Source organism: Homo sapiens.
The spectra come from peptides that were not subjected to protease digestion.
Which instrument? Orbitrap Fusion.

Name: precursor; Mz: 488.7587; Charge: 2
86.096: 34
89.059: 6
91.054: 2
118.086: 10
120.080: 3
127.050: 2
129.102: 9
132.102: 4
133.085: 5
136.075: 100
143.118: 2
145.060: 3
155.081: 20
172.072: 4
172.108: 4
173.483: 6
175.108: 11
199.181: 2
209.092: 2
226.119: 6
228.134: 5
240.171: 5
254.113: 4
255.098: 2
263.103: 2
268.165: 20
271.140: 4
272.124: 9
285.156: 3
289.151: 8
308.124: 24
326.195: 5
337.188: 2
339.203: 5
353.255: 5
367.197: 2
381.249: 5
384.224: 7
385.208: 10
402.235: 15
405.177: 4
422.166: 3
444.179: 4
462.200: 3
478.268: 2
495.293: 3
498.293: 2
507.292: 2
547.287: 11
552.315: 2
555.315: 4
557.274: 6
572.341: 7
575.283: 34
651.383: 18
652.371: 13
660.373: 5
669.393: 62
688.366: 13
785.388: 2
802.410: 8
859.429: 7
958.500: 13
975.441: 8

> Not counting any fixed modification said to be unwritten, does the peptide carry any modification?
Nope.

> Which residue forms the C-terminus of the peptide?
Valine (V)

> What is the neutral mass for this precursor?
The calculation (m/z − 1.00728) × 2 returns 975.503 Da.

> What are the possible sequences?
* SGYPGLLNGV - 99%

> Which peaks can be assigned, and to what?
86.096 [imm L/I]; 118.086 [y1]; 127.050 [b2-H2O]; 136.075 [imm Y]; 145.060 [b2]; 155.081 [internal PG]; 172.072 [internal NG]; 175.108 [y2]; 228.134 [internal LN]; 268.165 [internal PGL]; 271.140 [y3-H2O]; 272.124 [y3-NH3]; 285.156 [internal LNG]; 289.151 [y3]; 308.124 [b3]; 381.249 [internal PGLL]; 384.224 [y4-H2O]; 385.208 [y4-NH3]; 402.235 [y4]; 405.177 [b4]; 462.200 [b5]; 495.293 [internal PGLLN]; 498.293 [y5-NH3]; 547.287 [a6]; 552.315 [internal PGLLNG]; 555.315 [y6-NH3]; 557.274 [b6-H2O]; 572.341 [y6]; 575.283 [b6]; 652.371 [y7-NH3]; 660.373 [a7]; 669.393 [y7]; 688.366 [b7]; 785.388 [b8-NH3]; 802.410 [b8]; 859.429 [b9]

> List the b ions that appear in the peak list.
b2, b3, b4, b5, b6, b7, b8 and b9.

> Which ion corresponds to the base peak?
That peak, m/z 136.075, is imm Y: the immonium ion of tyrosine.